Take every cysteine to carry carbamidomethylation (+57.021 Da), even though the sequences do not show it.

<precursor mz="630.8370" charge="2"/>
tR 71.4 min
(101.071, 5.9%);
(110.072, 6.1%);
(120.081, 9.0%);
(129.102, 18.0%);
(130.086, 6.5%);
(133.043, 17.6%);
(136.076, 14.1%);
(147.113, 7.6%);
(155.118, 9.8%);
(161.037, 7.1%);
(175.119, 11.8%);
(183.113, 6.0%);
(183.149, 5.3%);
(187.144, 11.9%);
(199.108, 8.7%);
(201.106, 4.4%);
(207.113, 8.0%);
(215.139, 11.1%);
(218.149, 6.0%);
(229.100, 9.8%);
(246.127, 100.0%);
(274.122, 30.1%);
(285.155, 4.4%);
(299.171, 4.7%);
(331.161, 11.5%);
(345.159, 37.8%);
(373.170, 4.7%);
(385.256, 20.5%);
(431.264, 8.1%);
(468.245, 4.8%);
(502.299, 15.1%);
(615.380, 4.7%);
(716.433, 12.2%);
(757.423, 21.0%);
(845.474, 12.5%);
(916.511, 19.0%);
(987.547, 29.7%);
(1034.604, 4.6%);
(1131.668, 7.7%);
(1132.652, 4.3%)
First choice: CLAAETIANVAK (confidence 99%)
Theoretical neutral mass: 1259.6544 Da
Share of listed intensity explained: 67%
Bonds covered: 9 of 11
Source protein: ARMC4 (MEDL_50795, A0A8S3U6V1)
Position in protein: 14-25
Protein's organism: Mytilus edulis
Observed mass: 1259.659 Da
Residues the ladder does not order: C1-L2, N9-V10
Fragment annotation: {"y1-H2O": 129.102, "y1-NH3": 130.086, "a1": 133.043, "y1": 147.113, "int(TI-CO)": 187.144, "int(TI)": 215.139, "y2": 218.149, "a2": 246.127, "b2": 274.122, "int(ANV)": 285.155, "int(IAN)": 299.171, "b3": 345.159, "int(AAET)": 373.170, "y4": 431.264, "y5": 502.299, "y6": 615.380, "y7": 716.433, "y8": 845.474, "y9": 916.511, "y10": 987.547}

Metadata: The biological material was derived from Mytilus edulis. Recorded for this sample: material: digestive gland mitochondria; extract: phosphoprotein enrichment; treatment: normoxic control. The sample was digested using trypsin. Recorded on Q Exactive.